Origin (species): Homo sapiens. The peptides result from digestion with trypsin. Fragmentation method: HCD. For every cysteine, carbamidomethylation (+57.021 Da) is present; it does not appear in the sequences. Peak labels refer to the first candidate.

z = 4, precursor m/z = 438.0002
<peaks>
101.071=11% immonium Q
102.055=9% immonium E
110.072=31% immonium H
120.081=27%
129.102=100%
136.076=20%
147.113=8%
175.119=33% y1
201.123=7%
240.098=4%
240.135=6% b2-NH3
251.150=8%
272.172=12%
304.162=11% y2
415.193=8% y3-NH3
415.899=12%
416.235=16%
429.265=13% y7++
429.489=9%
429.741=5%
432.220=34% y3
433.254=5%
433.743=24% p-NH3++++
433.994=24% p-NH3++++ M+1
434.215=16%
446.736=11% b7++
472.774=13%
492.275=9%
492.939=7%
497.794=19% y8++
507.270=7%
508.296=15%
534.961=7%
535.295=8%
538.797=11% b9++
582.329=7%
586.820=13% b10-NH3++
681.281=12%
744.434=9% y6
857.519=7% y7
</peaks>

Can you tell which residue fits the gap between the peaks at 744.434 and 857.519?
The observed gap, 113.085, agrees with the residue mass of leucine or isoleucine (L/I), 113.084.

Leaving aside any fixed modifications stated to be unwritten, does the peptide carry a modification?
No modifications to list.

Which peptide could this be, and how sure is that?
KQQQELHLALKQER (99%)